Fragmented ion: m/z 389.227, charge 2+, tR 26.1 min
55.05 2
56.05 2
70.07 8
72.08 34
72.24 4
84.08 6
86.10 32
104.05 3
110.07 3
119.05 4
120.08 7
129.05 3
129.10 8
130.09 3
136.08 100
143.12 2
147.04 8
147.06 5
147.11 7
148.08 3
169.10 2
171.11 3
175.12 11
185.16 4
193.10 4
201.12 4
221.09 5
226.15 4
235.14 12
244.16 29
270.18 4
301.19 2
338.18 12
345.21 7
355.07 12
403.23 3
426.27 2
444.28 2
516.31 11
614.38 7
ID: YGIVTPK, high
Modified residues: none
Formula: C37H60N8O10
Share of listed intensity explained: 71%
Backbone bonds with an ion: 6 of 6
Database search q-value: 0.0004
Protein match: UTP--glucose-1-phosphate uridylyltransferase (galU, A0A0K2GG59)
Observed mass: 776.439 Da
Residues whose order the peaks leave open: none
Assignments: y1 +K 147.11 | y2 +P 244.16 | y3 +T 345.21 | y4 +V 444.28 | y6 +GI 614.38 | b2 +YG 221.09 | y1-H2O 129.10 | y1-NH3 130.09 | y2-H2O 226.15 | y4-H2O 426.27 | y5-H2O 2+ 270.18 | a2 193.10 | GI-CO internal 143.12 | GI internal 171.11 | VT internal 201.12 | imm(P) 70.07 | imm(V) 72.08 | imm(K-NH3) 84.08 | imm(L/I) 86.10 | imm(Y) 136.08

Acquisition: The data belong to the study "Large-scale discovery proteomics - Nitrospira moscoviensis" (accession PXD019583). Sample origin: Nitrospira moscoviensis. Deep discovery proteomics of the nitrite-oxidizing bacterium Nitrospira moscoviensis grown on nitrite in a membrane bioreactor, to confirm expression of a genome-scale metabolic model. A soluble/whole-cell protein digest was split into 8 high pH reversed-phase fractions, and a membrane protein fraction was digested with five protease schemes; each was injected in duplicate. Conditions of this sample: run type: fraction series; strain: M-1; genome: NZ_CP011801.1; material: cells; medium: NOB mineral salts medium with nitrite; setting: membrane bioreactor, steady state; extract: soluble protein fraction, high pH reversed-phase fractionated; fraction: high pH fraction 3. The digestion used trypsin. Measurements were performed with Q Exactive as the instrument.